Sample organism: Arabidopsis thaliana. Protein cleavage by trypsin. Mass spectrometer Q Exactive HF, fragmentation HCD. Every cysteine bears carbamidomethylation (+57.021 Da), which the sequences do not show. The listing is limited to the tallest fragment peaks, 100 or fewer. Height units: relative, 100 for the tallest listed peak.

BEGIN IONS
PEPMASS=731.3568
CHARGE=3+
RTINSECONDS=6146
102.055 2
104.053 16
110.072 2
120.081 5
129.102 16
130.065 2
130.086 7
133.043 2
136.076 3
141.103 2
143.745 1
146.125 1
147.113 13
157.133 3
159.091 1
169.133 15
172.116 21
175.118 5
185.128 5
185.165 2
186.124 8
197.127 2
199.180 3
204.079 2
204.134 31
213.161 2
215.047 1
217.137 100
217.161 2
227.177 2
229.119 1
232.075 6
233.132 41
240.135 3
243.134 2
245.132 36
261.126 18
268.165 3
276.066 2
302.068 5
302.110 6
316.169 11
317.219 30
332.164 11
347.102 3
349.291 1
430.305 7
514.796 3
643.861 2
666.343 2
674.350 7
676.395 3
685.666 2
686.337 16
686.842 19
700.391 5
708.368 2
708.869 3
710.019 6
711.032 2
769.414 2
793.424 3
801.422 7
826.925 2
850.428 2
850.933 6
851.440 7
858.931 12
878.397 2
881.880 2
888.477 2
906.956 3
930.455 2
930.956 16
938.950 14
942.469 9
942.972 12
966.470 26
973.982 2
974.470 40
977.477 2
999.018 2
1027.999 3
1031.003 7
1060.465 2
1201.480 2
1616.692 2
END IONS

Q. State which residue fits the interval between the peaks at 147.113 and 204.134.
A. Gap: 57.021 | Match: glycine (G) | Residue mass: 57.021

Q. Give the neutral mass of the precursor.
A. Multiplying (m/z − 1.00728) by 3 gives a neutral mass of 2191.049 Da.

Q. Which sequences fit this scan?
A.
  MLACDWEEIRPDM[+15.9949]VILGK: 0.99

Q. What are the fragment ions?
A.
147.113: y1
204.134: y2
317.219: y3
430.305: y4
888.477: y8
643.861: y11^2
801.422: y13^2
858.931: y14^2
938.950: y15^2
974.470: y16^2
1031.003: y17^2
245.132: b2
316.169: b3
881.880: b14^2
129.102: y1-H2O
130.086: y1-NH3
186.124: y2-H2O
850.428: y14-NH3^2
906.956: y15-CH4SO^2
942.469: y16-CH4SO^2
999.018: y17-CH4SO^2
217.137: a2
710.019: precursor-CH4SO^3
157.133: internal LA-CO
185.128: internal LA
185.165: internal VI-CO
199.180: internal IL-CO
204.079: internal AC-CO
213.161: internal VI
227.177: internal IL
232.075: internal AC
243.134: internal EI
276.066: internal CD
347.102: internal ACD
102.055: immonium E
104.053: immonium M
133.043: immonium C(cam)
159.091: immonium W
942.972: y16-CH4SO^2 isotope

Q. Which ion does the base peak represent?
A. mz=217.137; ion=a2; description=the first 2 residues (ML), charge 1+, minus CO

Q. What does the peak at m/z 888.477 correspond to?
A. That peak, m/z 888.477, is y8: the last 8 residues (PDMVILGK), charge 1+.